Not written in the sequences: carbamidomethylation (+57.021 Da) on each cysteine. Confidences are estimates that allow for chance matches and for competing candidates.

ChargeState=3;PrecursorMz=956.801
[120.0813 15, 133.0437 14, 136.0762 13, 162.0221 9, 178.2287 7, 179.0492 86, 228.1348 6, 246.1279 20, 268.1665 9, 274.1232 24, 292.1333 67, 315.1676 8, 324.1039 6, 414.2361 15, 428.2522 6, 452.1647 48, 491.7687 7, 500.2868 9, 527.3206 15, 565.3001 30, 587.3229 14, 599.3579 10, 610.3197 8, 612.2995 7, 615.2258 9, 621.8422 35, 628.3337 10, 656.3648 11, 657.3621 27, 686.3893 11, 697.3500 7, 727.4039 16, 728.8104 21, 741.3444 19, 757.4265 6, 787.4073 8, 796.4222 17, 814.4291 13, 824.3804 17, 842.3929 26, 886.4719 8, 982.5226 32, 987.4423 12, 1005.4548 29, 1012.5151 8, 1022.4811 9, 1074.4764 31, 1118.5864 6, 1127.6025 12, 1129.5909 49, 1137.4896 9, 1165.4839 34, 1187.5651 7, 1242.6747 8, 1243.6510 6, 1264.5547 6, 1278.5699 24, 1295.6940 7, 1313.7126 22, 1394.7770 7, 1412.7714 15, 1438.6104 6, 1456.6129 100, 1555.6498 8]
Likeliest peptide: VSVQLEASPAFLAVPEKEQETYCIC
Estimated probability: 0.99
PTMs: only the fixed ones | Chemical formula: C126H198N30O42S2 | Monoisotopic mass: 2867.3721 Da | Explained intensity: 62% | Cleavages seen: 14 of 24 | Protein: Alpha-2-macroglobulin (A2M, Q7SIH1) | Position in protein: 826-850 | Species: Bos taurus | Termini: one end was not made by the enzyme
Fragment ions: 120.0813: F immonium, 133.0437: C(cam) immonium, 136.0762: Y immonium, 179.0492: y1, 228.1348: internal-VQ, 268.1665: b3-H2O, 274.1232: y2-H2O, 292.1333: y2, 315.1676: internal-SVQ, 324.1039: internal-YC, 414.2361: b4, 428.2522: internal-SVQL, 452.1647: y3, 500.2868: internal-PAFLA, 527.3206: b5, 599.3579: internal-PAFLAV, 612.2995: internal-PEKEQ, 615.2258: y4, 656.3648: b6, 727.4039: b7, 728.8104: y11++, 741.3444: internal-PEKEQE, 796.4222: b8-H2O, 814.4291: b8, 982.5226: b10, 1118.5864: b21-H2O++, 1129.5909: b11, 1242.6747: b12, 1295.6940: b13-H2O, 1313.7126: b13, 1394.7770: b14-H2O, 1412.7714: b14, 1438.6104: y11-H2O, 1456.6129: y11

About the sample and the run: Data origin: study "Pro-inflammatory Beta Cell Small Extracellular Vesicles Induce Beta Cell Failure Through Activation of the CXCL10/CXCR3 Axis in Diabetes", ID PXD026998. Sample from Mus musculus. Conditions of this sample: strain: MIN6; material: small extracellular vesicles from beta cells; treatment: pro-inflammatory cytokines. Digestion enzyme: trypsin. Acquired on Orbitrap Fusion Lumos with HCD.